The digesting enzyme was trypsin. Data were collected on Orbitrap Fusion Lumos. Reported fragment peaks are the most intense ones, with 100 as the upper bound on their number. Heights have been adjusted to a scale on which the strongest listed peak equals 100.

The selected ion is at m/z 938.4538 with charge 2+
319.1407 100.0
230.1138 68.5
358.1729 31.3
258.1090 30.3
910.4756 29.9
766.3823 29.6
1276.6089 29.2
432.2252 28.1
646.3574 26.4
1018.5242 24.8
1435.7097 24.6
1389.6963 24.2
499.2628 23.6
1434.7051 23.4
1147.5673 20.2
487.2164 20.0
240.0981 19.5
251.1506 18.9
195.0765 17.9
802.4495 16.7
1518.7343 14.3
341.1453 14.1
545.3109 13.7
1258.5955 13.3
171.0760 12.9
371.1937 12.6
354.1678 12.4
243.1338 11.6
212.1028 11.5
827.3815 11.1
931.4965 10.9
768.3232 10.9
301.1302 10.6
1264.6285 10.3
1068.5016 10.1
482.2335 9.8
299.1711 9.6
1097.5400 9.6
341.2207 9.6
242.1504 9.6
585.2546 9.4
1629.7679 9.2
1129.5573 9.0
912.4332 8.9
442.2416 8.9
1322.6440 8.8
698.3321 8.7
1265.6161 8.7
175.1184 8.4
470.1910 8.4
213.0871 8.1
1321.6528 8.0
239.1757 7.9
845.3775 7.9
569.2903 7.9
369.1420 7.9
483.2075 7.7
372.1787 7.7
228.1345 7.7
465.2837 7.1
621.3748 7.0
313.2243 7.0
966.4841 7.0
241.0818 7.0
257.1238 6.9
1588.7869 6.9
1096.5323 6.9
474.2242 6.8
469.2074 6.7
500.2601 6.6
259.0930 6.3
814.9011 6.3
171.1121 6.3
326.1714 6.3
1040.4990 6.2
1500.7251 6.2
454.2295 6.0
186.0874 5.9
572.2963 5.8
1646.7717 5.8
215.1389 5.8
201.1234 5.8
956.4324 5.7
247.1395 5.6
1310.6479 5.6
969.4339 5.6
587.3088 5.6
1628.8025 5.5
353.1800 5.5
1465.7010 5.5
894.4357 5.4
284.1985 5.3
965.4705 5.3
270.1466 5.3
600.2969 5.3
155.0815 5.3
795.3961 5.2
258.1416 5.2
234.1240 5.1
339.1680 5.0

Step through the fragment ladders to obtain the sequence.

The 2+ precursor ion, m/z 938.4538, has neutral mass 1874.893 Da.

y-ion series, C-terminus onward, starting at 19.018 (water plus a proton):
y2 319.1407: +300.1229 = a gap that fits H + Y, or N + W (order open)
y3 432.2252: +113.0845 = L/I
y4 545.3109: +113.0857 = L/I
y5 646.3574: +101.0465 = T
y? 802.4495: +156.0921 = a gap that fits R, or G + V (order open)
y? 931.4965: +129.0470 = E
y? 1018.5242: +87.0277 = S
y? 1147.5673: +129.0431 = E
y? 1276.6089: +129.0416 = E
y? 1389.6963: +113.0874 = L/I
y? 1518.7343: +129.0380 = E
Mass difference, last y ion to MH+: 357.17 = an unresolved gap

Start at 1.007 (a proton) and follow the b series from the N-terminus:
b2 230.1138: +229.1065 = a gap that fits Q + T (order open)
b3 358.1729: +128.0591 = Q
b4 487.2164: +129.0435 = E
b5 600.2969: +113.0805 = L/I

So far the sequence reads {229.1065}QELEESE{156.0921}TLL{300.1229}, with masses in place of the unread parts. I and L are not distinguished.

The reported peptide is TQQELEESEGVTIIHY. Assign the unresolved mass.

The gap of 229.1065 is TQ, calculated 229.106.
The gap of 156.0921 is GV, calculated 156.090.
The gap of 300.1229 is HY, calculated 300.122.
Total: 1874.890 Da calculated, 1874.893 Da from the precursor.

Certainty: confident, 99%
Matched peaks: int. VT (201.12) | b2-H2O (212.10) | b2-NH3 (213.09) | int. TI (215.14) | b2 (230.11) | int. QE-H2O (240.10) | int. EE-H2O (241.08) | int. EL (243.13) | int. IH (251.15) | int. QQ (257.12) | int. QE (258.11) | int. EE (259.09) | y2-H2O (301.13) | y2 (319.14) | b3-NH3 (341.15) | int. QEL-H2O (353.18) | int. ELE-H2O (354.17) | b3 (358.17) | int. QEL (371.19) | int. ELE (372.18) | y3 (432.23) | int. TIIH (465.28) | b4-H2O (469.21) | b4-NH3 (470.19) | b4 (487.22) | y4 (545.31) | b5 (600.30) | y5 (646.36) | y7 (802.45) | y14-H2O++ (814.90) | y8 (931.50) | y9 (1018.52) | y10-H2O (1129.56) | y10 (1147.57) | y11-H2O (1258.60) | y11 (1276.61) | y12 (1389.70) | y13-H2O (1500.73) | y13 (1518.73) | y14-NH3 (1629.77)